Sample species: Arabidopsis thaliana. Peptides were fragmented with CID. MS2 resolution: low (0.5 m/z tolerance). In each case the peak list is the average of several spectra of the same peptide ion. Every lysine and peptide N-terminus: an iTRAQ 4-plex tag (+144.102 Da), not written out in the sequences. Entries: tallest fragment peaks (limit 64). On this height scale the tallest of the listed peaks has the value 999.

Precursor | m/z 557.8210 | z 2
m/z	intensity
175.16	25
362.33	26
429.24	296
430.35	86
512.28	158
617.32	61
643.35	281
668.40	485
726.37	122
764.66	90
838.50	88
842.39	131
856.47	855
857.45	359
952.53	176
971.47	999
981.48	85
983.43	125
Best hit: NTSITYK
Certainty: 85%
Mods: only the fixed ones
Molecular formula: C44[13C]6H83N11[15N]2O15
Protein match: Putative elongation factor TypA-like SVR3, chloroplastic (SVR3, F4K410)
Position in protein: 137-143
Taxon: Arabidopsis thaliana
Fragment assignments:
175.16	25	?
362.33	26	?
429.24	296	b3-18
430.35	86	?
512.28	158	?
617.32	61	?
643.35	281	b5-18
668.40	485	y4
726.37	122	?
764.66	90	?
838.50	88	y6-18
842.39	131	?
856.47	855	y6
857.45	359	y6 isotope
952.53	176	?
971.47	999	?
981.48	85	?
983.43	125	?